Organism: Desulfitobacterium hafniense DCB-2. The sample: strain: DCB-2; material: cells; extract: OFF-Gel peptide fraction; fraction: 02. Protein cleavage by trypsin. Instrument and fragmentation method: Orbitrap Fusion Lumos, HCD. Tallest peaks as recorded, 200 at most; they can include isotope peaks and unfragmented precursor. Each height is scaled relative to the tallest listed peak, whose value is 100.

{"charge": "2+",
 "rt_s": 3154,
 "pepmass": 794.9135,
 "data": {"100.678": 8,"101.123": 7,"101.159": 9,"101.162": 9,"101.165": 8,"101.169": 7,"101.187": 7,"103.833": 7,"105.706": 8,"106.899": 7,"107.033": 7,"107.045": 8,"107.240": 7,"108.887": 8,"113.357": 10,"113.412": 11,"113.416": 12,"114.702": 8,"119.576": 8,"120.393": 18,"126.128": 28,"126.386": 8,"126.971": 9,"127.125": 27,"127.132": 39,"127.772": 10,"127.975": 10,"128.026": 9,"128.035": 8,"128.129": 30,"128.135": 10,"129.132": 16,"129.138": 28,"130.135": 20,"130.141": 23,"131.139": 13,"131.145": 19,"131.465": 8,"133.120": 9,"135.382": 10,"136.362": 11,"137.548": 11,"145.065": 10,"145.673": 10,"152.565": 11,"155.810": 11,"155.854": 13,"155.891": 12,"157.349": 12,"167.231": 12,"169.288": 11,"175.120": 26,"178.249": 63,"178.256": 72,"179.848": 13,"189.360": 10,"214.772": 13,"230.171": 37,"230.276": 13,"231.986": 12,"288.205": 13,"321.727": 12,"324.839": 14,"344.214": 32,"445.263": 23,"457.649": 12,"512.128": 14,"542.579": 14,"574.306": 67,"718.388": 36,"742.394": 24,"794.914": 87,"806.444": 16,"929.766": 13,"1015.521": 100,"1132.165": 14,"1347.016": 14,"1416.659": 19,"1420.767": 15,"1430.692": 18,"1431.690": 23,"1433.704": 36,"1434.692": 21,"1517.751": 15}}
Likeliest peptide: [TMT6plex]-NTEPAEGTSANIR, 0.99
Mods: a TMT 6/10/11-plex tag on the N-terminus; Error: +4.3 ppm; Backbone bonds with an ion: 7 of 12; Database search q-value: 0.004; Species: Desulfitobacterium hafniense; Neutral mass: 1587.812 Da; Peptide ends: one end was not made by the enzyme; Stretches of unproven order: P4-A5, G7-N11
Identified fragments: 126.128 reporter, 127.125 reporter, 127.132 reporter, 128.129 reporter, 128.135 reporter, 129.132 reporter, 129.138 reporter, 130.135 reporter, 130.141 reporter, 131.139 reporter, 131.145 reporter, 175.120 y1, 230.171 intact tag, 288.205 y2, 344.214 b1, 445.263 b2, 574.306 b3, 718.388 y7, 742.394 b5, 794.914 precursor++, 1015.521 y10